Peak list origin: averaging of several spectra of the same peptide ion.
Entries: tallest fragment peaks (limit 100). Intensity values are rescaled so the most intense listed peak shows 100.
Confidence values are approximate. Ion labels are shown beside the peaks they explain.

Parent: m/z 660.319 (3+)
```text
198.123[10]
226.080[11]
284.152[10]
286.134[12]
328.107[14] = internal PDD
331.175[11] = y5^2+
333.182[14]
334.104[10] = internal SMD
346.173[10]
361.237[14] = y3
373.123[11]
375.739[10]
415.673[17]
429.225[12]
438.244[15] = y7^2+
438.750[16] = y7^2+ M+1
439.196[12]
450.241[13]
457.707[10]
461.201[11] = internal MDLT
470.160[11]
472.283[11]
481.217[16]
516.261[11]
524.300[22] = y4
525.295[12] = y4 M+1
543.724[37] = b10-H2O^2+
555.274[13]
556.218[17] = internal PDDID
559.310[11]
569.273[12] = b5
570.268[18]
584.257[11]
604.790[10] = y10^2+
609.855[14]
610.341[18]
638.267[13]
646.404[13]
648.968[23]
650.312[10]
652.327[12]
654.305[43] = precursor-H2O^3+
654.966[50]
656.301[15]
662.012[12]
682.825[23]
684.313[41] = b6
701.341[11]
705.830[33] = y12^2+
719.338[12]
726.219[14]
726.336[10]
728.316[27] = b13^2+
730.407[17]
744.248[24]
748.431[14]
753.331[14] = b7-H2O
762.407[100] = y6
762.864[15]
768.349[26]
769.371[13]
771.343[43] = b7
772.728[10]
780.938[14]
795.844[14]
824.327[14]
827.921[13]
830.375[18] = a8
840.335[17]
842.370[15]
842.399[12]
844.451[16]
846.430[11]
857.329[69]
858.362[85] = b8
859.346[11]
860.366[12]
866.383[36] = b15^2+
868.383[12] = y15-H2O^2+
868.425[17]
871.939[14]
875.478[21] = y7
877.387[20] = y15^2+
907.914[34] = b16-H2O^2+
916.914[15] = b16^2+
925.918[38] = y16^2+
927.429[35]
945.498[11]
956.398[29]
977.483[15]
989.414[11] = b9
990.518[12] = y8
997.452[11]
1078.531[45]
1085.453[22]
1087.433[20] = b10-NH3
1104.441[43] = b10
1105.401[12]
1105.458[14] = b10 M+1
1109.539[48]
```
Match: KPDDIDSSMDLTHYLTK, 0.99
Molecular formula: C85H135N21O31S
Monoisotopic mass: 1977.9354 Da
Cleavages seen: 14 of 16
Order not shown by the fragments: D3-I5

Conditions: The biological material was derived from Zea mays. Acquired with CID fragmentation.